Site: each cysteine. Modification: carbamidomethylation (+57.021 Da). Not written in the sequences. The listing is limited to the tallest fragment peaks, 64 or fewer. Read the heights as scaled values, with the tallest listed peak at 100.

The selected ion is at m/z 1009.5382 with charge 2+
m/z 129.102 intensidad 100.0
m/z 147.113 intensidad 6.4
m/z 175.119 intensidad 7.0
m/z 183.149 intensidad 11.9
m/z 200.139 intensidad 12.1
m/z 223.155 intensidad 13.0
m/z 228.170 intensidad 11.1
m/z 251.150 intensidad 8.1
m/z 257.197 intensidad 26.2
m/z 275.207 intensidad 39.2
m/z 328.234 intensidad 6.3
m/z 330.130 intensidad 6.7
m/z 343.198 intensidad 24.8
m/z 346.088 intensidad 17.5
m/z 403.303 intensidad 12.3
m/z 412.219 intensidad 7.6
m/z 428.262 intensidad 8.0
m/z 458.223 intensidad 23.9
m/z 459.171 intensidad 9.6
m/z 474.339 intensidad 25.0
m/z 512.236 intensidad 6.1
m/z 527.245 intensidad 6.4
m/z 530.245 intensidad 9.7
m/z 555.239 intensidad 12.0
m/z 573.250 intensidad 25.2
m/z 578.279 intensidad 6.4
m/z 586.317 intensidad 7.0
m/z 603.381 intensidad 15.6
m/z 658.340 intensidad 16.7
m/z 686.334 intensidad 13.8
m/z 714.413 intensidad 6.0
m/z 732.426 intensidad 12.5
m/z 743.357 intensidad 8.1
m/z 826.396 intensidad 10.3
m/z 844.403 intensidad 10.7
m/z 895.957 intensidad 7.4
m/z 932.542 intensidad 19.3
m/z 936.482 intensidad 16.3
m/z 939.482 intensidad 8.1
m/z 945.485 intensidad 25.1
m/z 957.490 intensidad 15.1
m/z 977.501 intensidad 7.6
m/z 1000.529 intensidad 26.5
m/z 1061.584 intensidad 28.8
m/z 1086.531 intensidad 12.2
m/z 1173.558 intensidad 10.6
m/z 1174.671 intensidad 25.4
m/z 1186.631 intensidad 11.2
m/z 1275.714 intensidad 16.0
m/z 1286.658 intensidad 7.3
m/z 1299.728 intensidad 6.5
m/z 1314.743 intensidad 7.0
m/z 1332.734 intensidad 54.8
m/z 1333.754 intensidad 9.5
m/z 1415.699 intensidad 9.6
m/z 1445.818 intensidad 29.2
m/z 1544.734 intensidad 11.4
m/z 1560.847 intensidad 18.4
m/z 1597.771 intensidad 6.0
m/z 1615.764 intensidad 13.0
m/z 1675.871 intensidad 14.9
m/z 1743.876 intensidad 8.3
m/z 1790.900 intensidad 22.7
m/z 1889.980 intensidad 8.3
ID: KVDDDLGTIESLEEAKKK - 99%
Theoretical neutral mass: 2017.0579 Da
Precursor error: +1.9 ppm
Bonds covered: 17 of 17
Source protein: Myosin-10 (MYH10, P35580)
Protein positions: 1379-1396
Protein's organism: Homo sapiens
Order not shown by the fragments: none
Assigned peaks:
m/z 129.102 intensidad 100.0 y1-H2O
m/z 147.113 intensidad 6.4 y1
m/z 175.119 intensidad 7.0 unknown
m/z 183.149 intensidad 11.9 unknown
m/z 200.139 intensidad 12.1 AK internal
m/z 223.155 intensidad 13.0 unknown
m/z 228.170 intensidad 11.1 b2
m/z 251.150 intensidad 8.1 unknown
m/z 257.197 intensidad 26.2 y2-H2O
m/z 275.207 intensidad 39.2 y2
m/z 328.234 intensidad 6.3 AKK internal
m/z 330.130 intensidad 6.7 VDD internal
m/z 343.198 intensidad 24.8 b3
m/z 346.088 intensidad 17.5 DDD internal
m/z 403.303 intensidad 12.3 y3
m/z 412.219 intensidad 7.6 unknown
m/z 428.262 intensidad 8.0 unknown
m/z 458.223 intensidad 23.9 b4
m/z 459.171 intensidad 9.6 DDDL internal
m/z 474.339 intensidad 25.0 y4
m/z 512.236 intensidad 6.1 unknown
m/z 527.245 intensidad 6.4 unknown
m/z 530.245 intensidad 9.7 unknown
m/z 555.239 intensidad 12.0 b5-H2O
m/z 573.250 intensidad 25.2 b5
m/z 578.279 intensidad 6.4 b11-H2O++
m/z 586.317 intensidad 7.0 unknown
m/z 603.381 intensidad 15.6 y5
m/z 658.340 intensidad 16.7 a6
m/z 686.334 intensidad 13.8 b6
m/z 714.413 intensidad 6.0 y6-H2O
m/z 732.426 intensidad 12.5 y6
m/z 743.357 intensidad 8.1 b7
m/z 826.396 intensidad 10.3 b8-H2O
m/z 844.403 intensidad 10.7 b8
m/z 895.957 intensidad 7.4 y16++
m/z 932.542 intensidad 19.3 y8
m/z 936.482 intensidad 16.3 b17++
m/z 939.482 intensidad 8.1 b9-H2O
m/z 945.485 intensidad 25.1 y17++
m/z 957.490 intensidad 15.1 b9
m/z 977.501 intensidad 7.6 unknown
m/z 1000.529 intensidad 26.5 p-H2O++
m/z 1061.584 intensidad 28.8 y9
m/z 1086.531 intensidad 12.2 b10
m/z 1173.558 intensidad 10.6 b11
m/z 1174.671 intensidad 25.4 y10
m/z 1186.631 intensidad 11.2 unknown
m/z 1275.714 intensidad 16.0 y11
m/z 1286.658 intensidad 7.3 b12
m/z 1299.728 intensidad 6.5 unknown
m/z 1314.743 intensidad 7.0 unknown
m/z 1332.734 intensidad 54.8 y12
m/z 1333.754 intensidad 9.5 unknown
m/z 1415.699 intensidad 9.6 b13
m/z 1445.818 intensidad 29.2 y13
m/z 1544.734 intensidad 11.4 b14
m/z 1560.847 intensidad 18.4 y14
m/z 1597.771 intensidad 6.0 b15-H2O
m/z 1615.764 intensidad 13.0 b15
m/z 1675.871 intensidad 14.9 y15
m/z 1743.876 intensidad 8.3 b16
m/z 1790.900 intensidad 22.7 y16
m/z 1889.980 intensidad 8.3 y17

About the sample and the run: The sample was taken from Homo sapiens. Experimental condition: clinical group: histologically normal; time: fetal; material: heart; extract: basic reversed-phase peptide fractionation; method: basic reversed-phase fractionation, LTQ Orbitrap Elite; fraction: 06. Proteins were subjected to digestion with trypsin. Fragmentation was done with HCD.